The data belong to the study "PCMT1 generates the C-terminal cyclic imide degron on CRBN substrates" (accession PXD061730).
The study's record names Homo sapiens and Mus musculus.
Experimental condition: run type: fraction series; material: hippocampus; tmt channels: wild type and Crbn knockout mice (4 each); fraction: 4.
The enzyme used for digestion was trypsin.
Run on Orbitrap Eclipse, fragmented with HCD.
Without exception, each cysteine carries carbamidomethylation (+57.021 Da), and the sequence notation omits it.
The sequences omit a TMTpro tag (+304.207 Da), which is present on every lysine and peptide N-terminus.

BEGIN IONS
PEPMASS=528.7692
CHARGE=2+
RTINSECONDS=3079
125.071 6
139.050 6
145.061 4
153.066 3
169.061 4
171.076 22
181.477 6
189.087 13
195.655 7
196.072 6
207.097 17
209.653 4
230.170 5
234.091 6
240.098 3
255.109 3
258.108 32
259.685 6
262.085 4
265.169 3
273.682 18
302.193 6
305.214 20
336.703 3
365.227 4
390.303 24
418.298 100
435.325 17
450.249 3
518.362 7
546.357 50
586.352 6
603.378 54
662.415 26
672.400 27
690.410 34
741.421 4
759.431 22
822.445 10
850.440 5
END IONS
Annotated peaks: 207.097: y2+, 418.298: b1+, 546.357: b2+, 603.378: b3+, 690.410: b4+, 850.440: b5+, 189.087: y2-H2O+, 586.352: b3-NH3+, 672.400: b4-H2O+, 390.303: a1+, 518.362: a2+, 662.415: a4+, 822.445: a5+, 145.061: int(GS), 234.091: int(CT-CO), 262.085: int(CT), 305.214: tag ion
Call: LQGSCTS [95%]
Modifications: only the fixed ones
Molecular formula: C36[13C]7H74N10[15N]2O16S
Calculated monoisotopic mass: 1055.5242 Da
Mass error: -0.3 ppm
Share of listed intensity explained: 68%
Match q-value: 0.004
Neutral mass: 1055.524 Da
Peptide ends: one end was not made by the enzyme
Residues whose order the peaks leave open: T6-S7